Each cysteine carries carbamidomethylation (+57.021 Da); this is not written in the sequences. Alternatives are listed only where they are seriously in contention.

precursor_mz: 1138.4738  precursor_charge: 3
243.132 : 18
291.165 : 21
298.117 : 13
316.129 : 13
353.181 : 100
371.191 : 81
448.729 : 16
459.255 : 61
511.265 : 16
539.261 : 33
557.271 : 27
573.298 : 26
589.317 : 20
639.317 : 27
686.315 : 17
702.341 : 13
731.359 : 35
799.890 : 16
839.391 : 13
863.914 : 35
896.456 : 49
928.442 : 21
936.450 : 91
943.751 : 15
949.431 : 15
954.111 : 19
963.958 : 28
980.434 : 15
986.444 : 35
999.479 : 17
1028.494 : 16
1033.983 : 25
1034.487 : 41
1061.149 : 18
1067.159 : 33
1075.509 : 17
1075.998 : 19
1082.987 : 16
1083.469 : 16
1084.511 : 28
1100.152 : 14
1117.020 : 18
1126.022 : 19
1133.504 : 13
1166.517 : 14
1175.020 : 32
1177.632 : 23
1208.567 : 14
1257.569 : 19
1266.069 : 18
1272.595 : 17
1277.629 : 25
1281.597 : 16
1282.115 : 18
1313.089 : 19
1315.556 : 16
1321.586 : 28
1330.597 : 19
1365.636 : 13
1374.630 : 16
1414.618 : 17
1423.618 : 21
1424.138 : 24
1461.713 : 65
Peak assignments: 243.132 -> b2, 291.165 -> y3, 298.117 -> WE-H2O internal, 316.129 -> WE internal, 353.181 -> b3-H2O, 371.191 -> b3, 459.255 -> y5, 539.261 -> b4-H2O, 557.271 -> b4, 573.298 -> y6, 639.317 -> y12++, 686.315 -> b5, 702.341 -> y7, 731.359 -> y14++, 799.890 -> y15++, 839.391 -> y8, 863.914 -> y17++, 928.442 -> y18++, 936.450 -> y9, 963.958 -> y19++, 999.479 -> y20++, 1033.983 -> y21-H3PO4++, 1034.487 -> y21-H3PO4++ M+1, 1082.987 -> y21++, 1084.511 -> y22-H3PO4++, 1133.504 -> y22++, 1175.020 -> y23-H3PO4++, 1277.629 -> y12, 1461.713 -> y14
Putative IDs:
- EIQWES(ph)LT(ph)TS(ph)AAEGAHPSPLMPHENPASGK via the M+1 peak (prob. 0.85)
- EIQWES(ph)LT(ph)T(ph)SAAEGAHPSPLMPHENPASGK via the M+1 peak (prob. 0.10)
The fragments leave the site open.
Theoretical neutral mass: 3411.3921 Da; Intensity explained: 58%; Taxon: Homo sapiens; Order not fixed by the main ion series: E1-I2, S6-T8, G14-A15, P17-S18, P19-M21, P26-A27, S28-K30

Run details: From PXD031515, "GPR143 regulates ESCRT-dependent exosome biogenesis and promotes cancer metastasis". The biological source of the sample is Homo sapiens. Data acquired on Q Exactive.